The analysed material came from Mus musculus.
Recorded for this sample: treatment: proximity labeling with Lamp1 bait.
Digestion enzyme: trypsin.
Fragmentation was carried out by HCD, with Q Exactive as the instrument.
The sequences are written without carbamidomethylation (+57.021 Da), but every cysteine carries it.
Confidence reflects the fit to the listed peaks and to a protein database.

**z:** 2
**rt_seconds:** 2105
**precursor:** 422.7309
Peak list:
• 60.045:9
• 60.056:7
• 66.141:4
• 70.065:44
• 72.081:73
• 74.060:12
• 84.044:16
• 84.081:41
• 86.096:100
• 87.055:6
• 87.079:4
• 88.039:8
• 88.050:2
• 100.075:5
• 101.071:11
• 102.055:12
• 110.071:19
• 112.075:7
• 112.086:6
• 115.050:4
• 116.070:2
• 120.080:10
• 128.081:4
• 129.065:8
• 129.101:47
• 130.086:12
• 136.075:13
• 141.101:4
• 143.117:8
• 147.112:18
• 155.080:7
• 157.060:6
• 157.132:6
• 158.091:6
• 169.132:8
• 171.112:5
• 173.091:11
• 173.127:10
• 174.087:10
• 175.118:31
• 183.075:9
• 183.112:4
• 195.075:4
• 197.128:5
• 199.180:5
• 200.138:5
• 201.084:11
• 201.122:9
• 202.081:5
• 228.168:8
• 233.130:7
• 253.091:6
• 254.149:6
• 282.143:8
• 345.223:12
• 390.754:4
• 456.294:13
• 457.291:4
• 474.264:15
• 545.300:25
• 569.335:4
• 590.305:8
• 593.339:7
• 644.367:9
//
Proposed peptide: EAVAEAVR
Chance of being right: 99%
Modified residues: none | Elemental formula: C35H61N11O13 | Precursor error: +2.6 ppm | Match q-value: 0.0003 | Protein: Serine--tRNA ligase, mitochondrial (Sars2, Q9JJL8) | Organism: Mus musculus | Observed mass: 843.447 Da | Order not fixed by the main ion series: E1-A2, A6-V7
Marked peaks:
  72.08 immonium V
  84.04 immonium E-H2O
  102.06 a1
  112.09 immonium R-NH3
  158.09 y1-NH3
  173.09 a2
  175.12 y1
  183.08 b2-H2O
  201.08 b2
  282.14 b3-H2O
  345.22 y3
  474.26 y4
  545.30 y5
  644.37 y6